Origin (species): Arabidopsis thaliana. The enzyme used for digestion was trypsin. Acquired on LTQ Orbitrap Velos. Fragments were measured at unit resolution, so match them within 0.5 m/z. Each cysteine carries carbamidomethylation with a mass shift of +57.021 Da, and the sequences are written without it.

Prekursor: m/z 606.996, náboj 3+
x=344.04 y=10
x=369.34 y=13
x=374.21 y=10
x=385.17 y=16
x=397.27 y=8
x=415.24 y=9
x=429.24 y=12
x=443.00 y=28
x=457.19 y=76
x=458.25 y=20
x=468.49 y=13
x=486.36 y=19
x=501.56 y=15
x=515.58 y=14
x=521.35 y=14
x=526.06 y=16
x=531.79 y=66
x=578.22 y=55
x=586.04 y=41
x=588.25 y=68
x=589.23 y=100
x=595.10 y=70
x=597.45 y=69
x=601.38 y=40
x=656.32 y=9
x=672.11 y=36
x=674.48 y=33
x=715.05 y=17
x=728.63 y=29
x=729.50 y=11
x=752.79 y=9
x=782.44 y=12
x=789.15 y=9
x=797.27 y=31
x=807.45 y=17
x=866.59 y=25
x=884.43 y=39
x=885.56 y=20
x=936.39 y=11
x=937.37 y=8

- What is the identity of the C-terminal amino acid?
  That is arginine (R).

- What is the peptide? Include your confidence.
  PEHLTAASKPSVSEPLR - 99%

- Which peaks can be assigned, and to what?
  385.17 is y3, 443.00 is y8++, 468.49 is b9++, 531.79 is y15+++, 578.22 is b5, 586.04 is y11++, 672.11 is y13++, 728.63 is y14++, 797.27 is y15++, 807.45 is b8, 884.43 is y8, 885.56 is y8 isotope

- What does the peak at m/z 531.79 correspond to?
  m/z 531.79 is assigned as y15+++, that is, the last 15 residues (HLTAASKPSVSEPLR), charge 3+.

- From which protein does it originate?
  Flowering time control protein FPA (FPA, Q8LPQ9), residues 610 to 626 (shared; other genes: 3).

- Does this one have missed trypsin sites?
  The peptide contains none.